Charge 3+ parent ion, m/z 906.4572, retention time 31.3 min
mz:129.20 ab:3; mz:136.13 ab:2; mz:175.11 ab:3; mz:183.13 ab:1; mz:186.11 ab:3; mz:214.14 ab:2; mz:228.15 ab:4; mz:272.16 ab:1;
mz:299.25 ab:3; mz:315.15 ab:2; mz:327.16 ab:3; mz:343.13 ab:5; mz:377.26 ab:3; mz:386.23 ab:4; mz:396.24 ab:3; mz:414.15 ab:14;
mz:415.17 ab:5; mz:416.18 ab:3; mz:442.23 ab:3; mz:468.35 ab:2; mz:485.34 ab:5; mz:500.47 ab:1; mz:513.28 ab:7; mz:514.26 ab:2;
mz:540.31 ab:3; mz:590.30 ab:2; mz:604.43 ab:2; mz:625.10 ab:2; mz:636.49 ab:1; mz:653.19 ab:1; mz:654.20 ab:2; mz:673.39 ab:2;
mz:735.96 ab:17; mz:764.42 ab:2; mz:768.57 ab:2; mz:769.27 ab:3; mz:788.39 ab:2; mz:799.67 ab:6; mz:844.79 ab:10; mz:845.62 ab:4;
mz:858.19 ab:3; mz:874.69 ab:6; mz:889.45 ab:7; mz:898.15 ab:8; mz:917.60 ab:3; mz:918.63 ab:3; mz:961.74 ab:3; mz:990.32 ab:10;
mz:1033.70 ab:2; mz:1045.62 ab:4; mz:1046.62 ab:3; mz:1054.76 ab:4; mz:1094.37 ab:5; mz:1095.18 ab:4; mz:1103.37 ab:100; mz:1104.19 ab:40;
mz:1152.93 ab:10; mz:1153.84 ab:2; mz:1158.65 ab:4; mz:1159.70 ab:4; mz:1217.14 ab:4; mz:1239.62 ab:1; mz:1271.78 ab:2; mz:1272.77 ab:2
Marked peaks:
175.11  y1
1239.62  y10
961.74  y16^2+
990.32  y17^2+
1054.76  y18^2+
1103.37  y19^2+
735.96  y19^3+
1152.93  y20^2+
343.13  b4
414.15  b5
513.28  b6
396.24  b5-H2O
844.79  y14^2+ or y23^3+
136.13  imm. Y
415.17  b5 iso1
514.26  b6 iso1
Top hit: ADVGAVPEGSFPSTYKEHLKEAQTR
Match confidence: secure, 99%
Elemental formula: C119H185N33O40 | Theoretical neutral mass: 2716.3457 Da | Matched intensity: 52% | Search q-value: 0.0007 | Species: Mus musculus | Observed mass: 2716.350 Da | Residues the ladder does not order: A1-G4, S10-Y15, K16-T24

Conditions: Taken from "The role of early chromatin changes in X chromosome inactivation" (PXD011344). Biological source: Mus musculus. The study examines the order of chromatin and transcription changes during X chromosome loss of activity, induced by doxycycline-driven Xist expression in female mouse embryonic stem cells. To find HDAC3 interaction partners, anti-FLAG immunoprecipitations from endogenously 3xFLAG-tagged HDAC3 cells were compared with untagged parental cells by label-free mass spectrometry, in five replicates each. Digestion enzyme: trypsin. MS/MS on Orbitrap Fusion, fragmentation by HCD. Fragment tolerance: 0.5 m/z.